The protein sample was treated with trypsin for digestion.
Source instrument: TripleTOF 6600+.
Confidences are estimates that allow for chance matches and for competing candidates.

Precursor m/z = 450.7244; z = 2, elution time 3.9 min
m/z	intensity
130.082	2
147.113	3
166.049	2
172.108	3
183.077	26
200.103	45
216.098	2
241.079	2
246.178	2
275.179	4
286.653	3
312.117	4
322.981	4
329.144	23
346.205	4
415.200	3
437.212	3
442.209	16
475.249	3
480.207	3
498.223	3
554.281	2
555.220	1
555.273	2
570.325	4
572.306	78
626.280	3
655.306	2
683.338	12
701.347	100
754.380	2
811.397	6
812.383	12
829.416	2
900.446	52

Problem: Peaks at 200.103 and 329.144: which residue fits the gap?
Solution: The separation is 129.041, consistent with glutamate (E) at residue mass 129.043.

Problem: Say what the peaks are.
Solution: 147.113 y1 | 346.205 y4 | 475.249 y5 | 572.306 y6 | 286.653 y6^2+ | 701.347 y7 | 829.416 y8 | 415.200 y8^2+ | 200.103 b2 | 329.144 b3 | 626.280 b6 | 555.273 y6-NH3 | 683.338 y7-H2O | 811.397 y8-H2O | 812.383 y8-NH3 | 183.077 b2-NH3 | 312.117 b3-NH3 | 172.108 a2 | 442.209 parent-NH3^2+ | 900.446 parent

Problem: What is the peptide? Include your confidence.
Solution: AQEPEAAGK (confidence 0.99)

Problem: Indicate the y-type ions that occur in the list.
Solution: y1, y4, y5, y6, y7 and y8.

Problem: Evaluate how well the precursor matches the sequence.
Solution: With a calculated m/z of 450.7247, the error comes to -0.7 ppm.

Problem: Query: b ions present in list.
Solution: b2, b3 and b6.